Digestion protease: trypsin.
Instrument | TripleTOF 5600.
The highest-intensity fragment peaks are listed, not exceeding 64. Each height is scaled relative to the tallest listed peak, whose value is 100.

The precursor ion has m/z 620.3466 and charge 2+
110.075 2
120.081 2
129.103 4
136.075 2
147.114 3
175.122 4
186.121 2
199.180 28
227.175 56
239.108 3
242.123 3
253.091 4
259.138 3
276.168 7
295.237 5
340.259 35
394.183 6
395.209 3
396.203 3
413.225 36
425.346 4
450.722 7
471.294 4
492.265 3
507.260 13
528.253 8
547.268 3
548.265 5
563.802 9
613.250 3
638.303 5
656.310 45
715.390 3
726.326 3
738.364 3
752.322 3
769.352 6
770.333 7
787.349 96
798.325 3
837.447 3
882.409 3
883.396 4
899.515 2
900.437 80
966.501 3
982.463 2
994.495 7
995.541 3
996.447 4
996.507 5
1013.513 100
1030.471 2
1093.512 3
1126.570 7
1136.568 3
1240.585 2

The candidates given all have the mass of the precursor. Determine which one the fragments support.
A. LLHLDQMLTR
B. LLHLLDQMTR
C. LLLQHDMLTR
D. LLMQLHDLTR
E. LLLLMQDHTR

E, namely LLLLMQDHTR.

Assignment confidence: confident
Identified fragments: 175.122 -> y1 | 199.180 -> a2 | 227.175 -> b2 | 253.091 -> internal-DH | 259.138 -> y2-NH3 | 276.168 -> y2 | 340.259 -> b3 | 394.183 -> y6++ | 395.209 -> y3-H2O | 396.203 -> y3-NH3 | 413.225 -> y3 | 450.722 -> y7++ | 507.260 -> y8++ | 528.253 -> y4 | 563.802 -> y9++ | 638.303 -> y5-H2O | 656.310 -> y5 | 769.352 -> y6-H2O | 770.333 -> y6-NH3 | 787.349 -> y6 | 883.396 -> y7-NH3 | 900.437 -> y7 | 996.507 -> y8-NH3 | 1013.513 -> y8